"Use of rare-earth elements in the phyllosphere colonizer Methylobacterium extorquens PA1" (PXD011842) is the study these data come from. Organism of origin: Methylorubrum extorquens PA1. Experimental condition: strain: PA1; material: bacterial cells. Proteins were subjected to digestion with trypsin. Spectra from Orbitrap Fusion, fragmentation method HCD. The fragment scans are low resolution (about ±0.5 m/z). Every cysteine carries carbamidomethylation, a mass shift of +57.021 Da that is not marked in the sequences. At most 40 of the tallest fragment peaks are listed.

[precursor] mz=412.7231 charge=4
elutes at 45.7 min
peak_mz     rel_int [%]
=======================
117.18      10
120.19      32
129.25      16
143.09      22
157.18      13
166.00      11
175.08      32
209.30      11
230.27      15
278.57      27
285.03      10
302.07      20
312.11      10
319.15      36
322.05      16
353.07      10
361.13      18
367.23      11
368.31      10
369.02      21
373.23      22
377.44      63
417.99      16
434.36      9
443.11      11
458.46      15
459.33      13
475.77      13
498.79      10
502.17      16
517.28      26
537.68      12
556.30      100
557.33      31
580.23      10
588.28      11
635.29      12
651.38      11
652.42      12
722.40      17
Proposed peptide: SGIAAHGLSNALPHFR (prob. 90%)
Modified residues: none | Formula: C73H114N24O20 | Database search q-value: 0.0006 | Precursor neutral mass: 1646.863 Da | Stretches of unproven order: S1-G2, I3-L12, P13-H14
Assigned peaks: 556.30 (y4) | 175.08 (y1) | 120.19 (F immonium) | 557.33 (y4 iso1) | 722.40 (y6-18) | 502.17 (y14^3+) | 322.05 (y2) | 230.27 (y3^2+ or a3) | 157.18 (y1-18) | 651.38 (y5-18 or y12-18^2+) | 443.11 (b14^3+)